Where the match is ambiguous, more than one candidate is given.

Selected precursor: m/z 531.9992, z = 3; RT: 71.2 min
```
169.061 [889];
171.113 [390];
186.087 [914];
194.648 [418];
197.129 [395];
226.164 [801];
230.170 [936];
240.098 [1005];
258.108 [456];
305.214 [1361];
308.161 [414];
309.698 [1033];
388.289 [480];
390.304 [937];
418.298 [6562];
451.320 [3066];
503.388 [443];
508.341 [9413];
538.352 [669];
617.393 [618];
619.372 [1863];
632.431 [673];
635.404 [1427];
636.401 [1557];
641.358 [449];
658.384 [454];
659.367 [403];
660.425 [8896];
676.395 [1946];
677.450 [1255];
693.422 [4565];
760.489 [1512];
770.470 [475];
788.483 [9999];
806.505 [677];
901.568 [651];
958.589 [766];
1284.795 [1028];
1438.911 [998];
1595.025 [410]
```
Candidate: (+304.21)-LIEQLGQGK(+304.21)
Estimated confidence: near certain
Other possibilities: none
Modified residues: a TMTpro tag on the N-terminus and a TMTpro tag on K9; Chemical formula: C59[13C]14H126N14[15N]4O20; Monoisotopic mass: 1592.9747 Da; Precursor error: +0.7 ppm; Cleavages seen: 7 of 8; Source protein: Protein phosphatase 4, regulatory subunit 4 (Ppp4r4, A0A8I6ADF5); Position in protein: 572-580; Protein's organism: Rattus norvegicus; Measured neutral mass: 1592.976 Da; Stretches of unproven order: I2-E3
Ion assignments: 451.32 = y1, 226.16 = y1 2+, 508.34 = y2, 636.40 = y3, 693.42 = y4, 806.51 = y5, 418.30 = b1, 660.43 = b3, 788.48 = b4, 901.57 = b5, 958.59 = b6, 619.37 = y3-NH3, 676.40 = y4-NH3, 770.47 = b4-H2O, 390.30 = a1, 503.39 = a2, 632.43 = a3, 760.49 = a4, 171.11 = int(LG), 186.09 = int(GQ), 240.10 = int(EQ-H2O), 258.11 = int(EQ), 305.21 = whole tag

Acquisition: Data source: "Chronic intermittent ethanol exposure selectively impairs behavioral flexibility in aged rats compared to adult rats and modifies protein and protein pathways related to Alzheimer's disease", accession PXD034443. The specimen is from Rattus norvegicus. Conditions of this sample: material: hippocampus; time: young adult (8 weeks old at start); tmt mix: ethanol gavage and water gavage rats; fraction: 12. The digest was prepared with trypsin. The instrument used was Q Exactive HF.